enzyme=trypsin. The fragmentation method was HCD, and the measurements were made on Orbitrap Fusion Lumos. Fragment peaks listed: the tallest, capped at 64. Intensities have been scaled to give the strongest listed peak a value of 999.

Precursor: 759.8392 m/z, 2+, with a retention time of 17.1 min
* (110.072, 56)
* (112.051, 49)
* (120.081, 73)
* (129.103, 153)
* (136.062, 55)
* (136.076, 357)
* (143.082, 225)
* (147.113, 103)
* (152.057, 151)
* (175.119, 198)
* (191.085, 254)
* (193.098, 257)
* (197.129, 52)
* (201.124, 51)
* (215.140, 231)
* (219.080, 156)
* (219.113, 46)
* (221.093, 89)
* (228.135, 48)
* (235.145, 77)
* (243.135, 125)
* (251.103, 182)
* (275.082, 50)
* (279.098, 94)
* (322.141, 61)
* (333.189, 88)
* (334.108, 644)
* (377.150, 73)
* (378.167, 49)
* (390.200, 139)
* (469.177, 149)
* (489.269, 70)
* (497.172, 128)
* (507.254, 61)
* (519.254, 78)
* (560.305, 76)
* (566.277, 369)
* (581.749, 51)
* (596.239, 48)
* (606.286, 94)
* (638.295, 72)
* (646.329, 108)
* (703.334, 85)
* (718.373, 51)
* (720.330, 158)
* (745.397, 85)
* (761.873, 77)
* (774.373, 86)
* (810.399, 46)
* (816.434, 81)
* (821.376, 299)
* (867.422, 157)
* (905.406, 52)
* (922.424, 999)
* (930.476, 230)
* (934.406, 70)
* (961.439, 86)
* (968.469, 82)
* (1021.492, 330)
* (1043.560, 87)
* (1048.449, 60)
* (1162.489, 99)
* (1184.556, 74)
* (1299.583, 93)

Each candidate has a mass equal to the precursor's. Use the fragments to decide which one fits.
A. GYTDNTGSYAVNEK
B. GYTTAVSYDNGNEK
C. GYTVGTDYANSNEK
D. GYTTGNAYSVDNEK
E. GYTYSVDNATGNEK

Candidate A, GYTDNTGSYAVNEK.

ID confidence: 99%
Assignments: y1-H2O at 129.103, Y immonium at 136.076, y1 at 147.113, a2 at 193.098, b2 at 221.093, b3 at 322.141, y3 at 390.200, y4 at 489.269, y5 at 560.305, y7 at 810.399, y8 at 867.422, y9 at 968.469
Likely co-fragmented peptide: SMDYVTTNSGEASR (2+), giving y1 at 175.119, b2 at 219.080, y3 at 333.189, b3 at 334.108, b4 at 497.172, y5 at 519.254, b5 at 596.239, y6 at 606.286, y7 at 720.330, y8 at 821.376, y9 at 922.424, y10 at 1021.492, y11 at 1184.556, y12 at 1299.583